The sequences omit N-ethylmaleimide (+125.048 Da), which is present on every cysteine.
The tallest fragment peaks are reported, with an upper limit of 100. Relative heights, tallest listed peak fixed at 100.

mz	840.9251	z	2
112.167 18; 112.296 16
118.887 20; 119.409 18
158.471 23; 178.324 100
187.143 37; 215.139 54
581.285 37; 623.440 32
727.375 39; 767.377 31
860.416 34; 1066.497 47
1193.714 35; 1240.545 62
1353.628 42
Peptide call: TIILSSGFDEEIGGSR [probable]
Modifications: none | Chemical formula: C72H117N19O27 | Calculated mass: 1679.8366 Da | Mass error: -0.6 ppm | Share of listed intensity explained: 38% | Cleavages seen: 4 of 15
Identified fragments:
| m/z | ion |
|---|---|
| 1240.545 | y12 |
| 215.139 | b2 |
| 1066.497 | y10 |
| 1353.628 | y13 |
| 187.143 | a2 |

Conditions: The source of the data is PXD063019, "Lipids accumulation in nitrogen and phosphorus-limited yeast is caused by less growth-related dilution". Species in the dataset: Yarrowia lipolytica and Rhodotorula toruloides. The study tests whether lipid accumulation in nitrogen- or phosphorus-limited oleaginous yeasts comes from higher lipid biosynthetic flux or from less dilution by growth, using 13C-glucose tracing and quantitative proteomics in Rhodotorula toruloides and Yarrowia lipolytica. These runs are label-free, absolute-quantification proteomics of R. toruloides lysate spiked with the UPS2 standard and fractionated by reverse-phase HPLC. Digestion was done with trypsin. How were the ions fragmented? By HCD.